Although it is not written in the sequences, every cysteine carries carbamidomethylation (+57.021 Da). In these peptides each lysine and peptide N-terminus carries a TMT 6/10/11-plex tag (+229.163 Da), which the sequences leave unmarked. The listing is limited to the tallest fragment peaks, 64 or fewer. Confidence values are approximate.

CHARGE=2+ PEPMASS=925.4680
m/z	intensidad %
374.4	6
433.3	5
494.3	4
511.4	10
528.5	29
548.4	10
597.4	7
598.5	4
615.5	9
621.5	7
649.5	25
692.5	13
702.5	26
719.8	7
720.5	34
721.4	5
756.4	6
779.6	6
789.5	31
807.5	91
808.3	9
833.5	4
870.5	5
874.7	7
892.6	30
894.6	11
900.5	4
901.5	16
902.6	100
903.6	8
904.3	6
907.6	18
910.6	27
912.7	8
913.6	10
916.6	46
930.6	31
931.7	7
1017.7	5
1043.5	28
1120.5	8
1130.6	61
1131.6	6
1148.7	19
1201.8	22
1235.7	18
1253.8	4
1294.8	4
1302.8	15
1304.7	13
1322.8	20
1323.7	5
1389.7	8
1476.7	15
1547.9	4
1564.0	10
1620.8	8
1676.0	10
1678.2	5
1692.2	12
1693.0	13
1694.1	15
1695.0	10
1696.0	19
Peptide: GSSSTASLPMSSPQQR
Probability: 99%
Formula: C72[13C]4H129N22[15N]O28S | Intensity explained: 78% | Bond coverage: 14 of 15 | Source protein: Popeye domain-containing protein 1 (Popdc1, Q9ES83) | Location: 312-327 | Measured neutral mass: 1848.921 Da | Residues whose order the peaks leave open: P13-Q14
Ion assignments:
374.4: b2
433.3: a3
511.4: y4-NH3
528.5: y4
548.4: b4
597.4: y5-H2O
615.5: y5
621.5: a5
649.5: b5
692.5: a6
702.5: y6 or b6-H2O
720.5: b6
721.4: b6+i
779.6: a7
789.5: b7-H2O
807.5: b7
833.5: y7
892.6: a8
902.6: b8-H2O
903.6: b8-H2O+i
913.6: y8-NH3
916.6: prec-H2O²⁺
930.6: y8
931.7: y8+i
1017.7: b9
1043.5: y9
1130.6: y10
1131.6: y10+i
1148.7: b10
1201.8: y11
1235.7: b11
1294.8: a12
1302.8: y12
1304.7: b12-H2O
1322.8: b12
1323.7: b12+i
1389.7: y13
1476.7: y14
1547.9: b14
1564.0: y15
1676.0: b15

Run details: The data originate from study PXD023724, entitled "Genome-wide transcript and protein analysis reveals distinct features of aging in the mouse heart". Material from Mus musculus was analysed. The sample: strain: Diversity Outbred; material: heart; mixed in run: 10 mice of ages 6, 12 and 18 months, both sexes. The protease here was trypsin. Mass spectrometer Orbitrap Fusion, fragmentation CID. Fragments were measured at unit resolution, so match them within 0.5 m/z.